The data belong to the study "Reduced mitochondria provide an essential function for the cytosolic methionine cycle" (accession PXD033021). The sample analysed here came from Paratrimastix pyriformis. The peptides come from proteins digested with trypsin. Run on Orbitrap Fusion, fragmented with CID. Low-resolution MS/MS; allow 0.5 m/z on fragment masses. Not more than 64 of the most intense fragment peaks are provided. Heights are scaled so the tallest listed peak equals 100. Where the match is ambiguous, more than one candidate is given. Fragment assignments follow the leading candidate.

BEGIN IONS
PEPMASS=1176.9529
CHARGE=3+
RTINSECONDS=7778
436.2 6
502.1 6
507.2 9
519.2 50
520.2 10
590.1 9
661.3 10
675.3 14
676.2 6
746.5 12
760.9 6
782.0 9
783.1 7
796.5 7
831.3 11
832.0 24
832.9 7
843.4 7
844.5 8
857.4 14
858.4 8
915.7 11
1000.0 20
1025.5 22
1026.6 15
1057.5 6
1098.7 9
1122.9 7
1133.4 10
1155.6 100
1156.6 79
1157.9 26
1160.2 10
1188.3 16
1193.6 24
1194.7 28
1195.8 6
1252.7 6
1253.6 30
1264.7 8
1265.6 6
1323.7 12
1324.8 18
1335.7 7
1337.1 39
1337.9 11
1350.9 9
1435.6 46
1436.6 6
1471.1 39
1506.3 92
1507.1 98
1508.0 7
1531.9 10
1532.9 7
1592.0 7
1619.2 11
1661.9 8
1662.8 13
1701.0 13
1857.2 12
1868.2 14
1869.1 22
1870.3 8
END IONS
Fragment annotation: 519.2 = y4+; 661.3 = y6+; 857.4 = y8+; 1025.5 = y10+; 1193.6 = y12+; 1264.7 = y13+; 1335.7 = y14+; 1531.9 = y16+; 1155.6 = b11+; 1323.7 = b13+; 1661.9 = b17+; 831.3 = b17++; 915.7 = b19++; 1133.4 = b24++; 1337.1 = b29++; 1506.3 = b33++; 502.1 = y4-NH3+; 520.2 = y4+ M+1; 858.4 = y8+ M+1; 1026.6 = y10+ M+1; 1156.6 = b11+ M+1; 1265.6 = y13+ M+1; 1532.9 = y16+ M+1
Putative peptide: FASHPNPAYAVPAPVAAPAPAPVAAPAPAPVAAPQQF
Est. probability: 90%
Mods: none | Explained intensity: 47% | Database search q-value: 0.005 | Organism: Paratrimastix pyriformis | Residues the ladder does not order: F1-V11, P12-A13, P14-A17, P18-A19, P20-A21, P22-V23, P26-A27, P28-A29, P30-V31, P34-F37